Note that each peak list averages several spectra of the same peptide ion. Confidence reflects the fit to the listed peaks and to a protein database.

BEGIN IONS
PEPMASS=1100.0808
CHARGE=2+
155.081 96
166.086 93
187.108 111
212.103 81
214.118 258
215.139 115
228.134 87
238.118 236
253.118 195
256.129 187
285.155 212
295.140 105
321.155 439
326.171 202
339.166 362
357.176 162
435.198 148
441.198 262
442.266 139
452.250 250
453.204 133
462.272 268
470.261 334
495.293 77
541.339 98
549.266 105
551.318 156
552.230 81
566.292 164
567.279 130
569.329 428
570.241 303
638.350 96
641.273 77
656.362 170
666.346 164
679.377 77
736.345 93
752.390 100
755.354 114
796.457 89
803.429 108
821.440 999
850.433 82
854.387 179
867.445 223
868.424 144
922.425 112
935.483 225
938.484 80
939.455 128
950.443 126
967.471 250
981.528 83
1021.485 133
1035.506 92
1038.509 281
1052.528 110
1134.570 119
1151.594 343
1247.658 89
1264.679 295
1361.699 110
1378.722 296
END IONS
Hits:
#1 VNAPLDDEIALLNPGTTLVSF [confident]
Calculated monoisotopic mass: 2198.1471 Da
Share of listed intensity explained: 56%
Bond coverage: 11 of 20
Taxon: Escherichia coli
Peak labels: y1 at 166.086 | b2 at 214.118 | int(PGT-18) at 238.118 | y2 at 253.118 | int(PGT) at 256.129 | b3 at 285.155 | int(PLD) at 326.171 | int(PGTT) at 357.176 | int(PLDD) at 441.198 | int(PGTTL) at 470.261 | b5 at 495.293 | int(PGTTLV) at 569.329 | int(PLDDE) at 570.241 | y8-18 at 803.429 | y8 at 821.440 | b8 at 854.387 | y9 at 935.483 | b9-17 at 950.443 | b9 at 967.471 | b10-17 at 1021.485 | b10 at 1038.509 | b11-17 at 1134.570 | b11 at 1151.594 | b12-17 at 1247.658 | b12 at 1264.679 | b13-17 at 1361.699 | b13 at 1378.722

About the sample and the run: This one is from Escherichia coli. Fragmentation = HCD.